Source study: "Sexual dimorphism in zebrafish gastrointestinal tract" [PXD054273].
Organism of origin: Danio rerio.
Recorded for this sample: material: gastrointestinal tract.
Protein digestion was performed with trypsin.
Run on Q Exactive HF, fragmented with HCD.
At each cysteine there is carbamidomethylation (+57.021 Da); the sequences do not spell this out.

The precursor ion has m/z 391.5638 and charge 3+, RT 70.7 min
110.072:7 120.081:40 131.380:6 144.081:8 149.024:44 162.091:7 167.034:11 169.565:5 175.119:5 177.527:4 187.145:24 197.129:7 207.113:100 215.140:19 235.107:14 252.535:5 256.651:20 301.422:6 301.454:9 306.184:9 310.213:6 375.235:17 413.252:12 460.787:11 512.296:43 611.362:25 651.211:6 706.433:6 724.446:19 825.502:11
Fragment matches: a2 207.11, y4 512.30, immonium F 120.08, y5 611.36, internal LT-CO 187.15, y4²⁺ 256.65, y6 724.45, internal LT 215.14, y3 375.24, b2 235.11, y7²⁺ 413.25, y7 825.50, y8-H2O²⁺ 460.79, y5²⁺ 306.18, immonium H 110.07, internal LT-H2O 197.13, y6-H2O 706.43, y1 175.12
Top candidate: SFLTLVHSLR
Probability: 99%
Close rivals: none close
Mods: none
Chemical formula: C54H89N15O14
Calculated mass: 1171.6713 Da
Intensity explained: 77%
Taxon: Danio rerio
Residues the ladder does not order: S1-F2, S8-L9